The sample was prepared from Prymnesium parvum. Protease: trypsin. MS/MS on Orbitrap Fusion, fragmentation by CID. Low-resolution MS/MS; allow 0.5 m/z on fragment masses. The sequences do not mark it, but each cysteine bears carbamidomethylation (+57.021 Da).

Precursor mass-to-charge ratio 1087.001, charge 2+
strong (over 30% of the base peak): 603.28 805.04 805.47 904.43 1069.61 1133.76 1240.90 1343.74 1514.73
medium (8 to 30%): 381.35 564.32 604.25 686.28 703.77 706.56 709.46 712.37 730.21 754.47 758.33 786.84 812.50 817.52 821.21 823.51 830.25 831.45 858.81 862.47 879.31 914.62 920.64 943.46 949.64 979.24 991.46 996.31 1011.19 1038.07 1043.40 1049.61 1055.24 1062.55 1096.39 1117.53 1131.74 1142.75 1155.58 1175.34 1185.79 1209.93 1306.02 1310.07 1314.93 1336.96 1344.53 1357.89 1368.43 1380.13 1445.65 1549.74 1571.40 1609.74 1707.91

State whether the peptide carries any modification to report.
Modifications to report: none.

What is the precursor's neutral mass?
Subtract 1.00728 from the m/z and multiply the result by 2: 2171.987 Da.

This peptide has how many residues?
Number of residues: 23.

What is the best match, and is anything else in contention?
DYGNDPPAPLAASSSAGPAAESK 99%

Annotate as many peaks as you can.
712.37 y8-H2O, 805.04 y18^2+, 817.52 y9, 830.25 b8, 862.47 y19^2+, 904.43 y10, 991.46 y11, 1062.55 y12, 1133.76 y13, 1343.74 y15, 1514.73 b16

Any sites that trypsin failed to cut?
Zero missed sites.

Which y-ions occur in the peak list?
y9, y10, y11, y12, y13, y15, y18 and y19.